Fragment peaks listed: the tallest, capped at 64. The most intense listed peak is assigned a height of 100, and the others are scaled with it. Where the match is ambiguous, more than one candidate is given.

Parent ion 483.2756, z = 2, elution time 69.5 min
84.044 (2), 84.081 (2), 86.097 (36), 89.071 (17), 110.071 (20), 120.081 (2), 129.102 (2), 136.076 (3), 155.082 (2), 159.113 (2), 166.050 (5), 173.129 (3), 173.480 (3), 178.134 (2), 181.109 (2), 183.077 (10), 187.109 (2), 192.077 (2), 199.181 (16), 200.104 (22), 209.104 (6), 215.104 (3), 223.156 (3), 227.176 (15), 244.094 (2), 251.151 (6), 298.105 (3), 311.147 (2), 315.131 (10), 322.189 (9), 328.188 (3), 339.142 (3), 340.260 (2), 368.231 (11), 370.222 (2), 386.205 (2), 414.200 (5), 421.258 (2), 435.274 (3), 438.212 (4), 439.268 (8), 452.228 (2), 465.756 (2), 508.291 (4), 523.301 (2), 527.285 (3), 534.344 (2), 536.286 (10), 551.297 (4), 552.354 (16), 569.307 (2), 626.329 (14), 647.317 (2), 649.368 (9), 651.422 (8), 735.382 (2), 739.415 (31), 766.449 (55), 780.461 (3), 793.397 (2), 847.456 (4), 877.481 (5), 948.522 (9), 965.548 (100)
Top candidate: AQDVLAHLV
Confidence: confident, 99%
Molecular formula: C43H72N12O13; Intensity explained: 61%; Bond coverage: 6 of 8; Protein match: Afadin (AFDN, P55196); Protein positions: 715-723
Ions assigned:
m/z 965.548: prec
m/z 766.449: y7
m/z 86.097: immonium L/I
m/z 200.104: b2
m/z 110.071: immonium H
m/z 552.354: y5
m/z 368.231: y3
m/z 315.131: b3
m/z 183.077: b2-NH3
m/z 322.189: int. LAH
m/z 651.422: y6
m/z 439.268: y4
m/z 877.481: y8-NH3
m/z 414.200: b4
m/z 298.105: b3-NH3
m/z 435.274: int. LAHL
m/z 328.188: int. DVL
m/z 527.285: b5
m/z 386.205: a4
m/z 735.382: b7
m/z 421.258: y4-H2O
m/z 84.044: immonium Q-NH3

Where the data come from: The sample comes from Homo sapiens. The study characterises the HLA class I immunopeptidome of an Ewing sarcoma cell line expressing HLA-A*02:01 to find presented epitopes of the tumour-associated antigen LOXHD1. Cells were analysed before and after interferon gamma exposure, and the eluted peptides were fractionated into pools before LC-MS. Sample details: run type: fraction series; strain: SK-N-MC expressing HLA-A*02:01; material: cells; health: Ewing sarcoma; treatment: untreated; extract: HLA class I peptides (bb7.2 immunoprecipitation); fraction: 6. Take into account that no protease digestion was applied to these peptides. These spectra were measured on Orbitrap Fusion.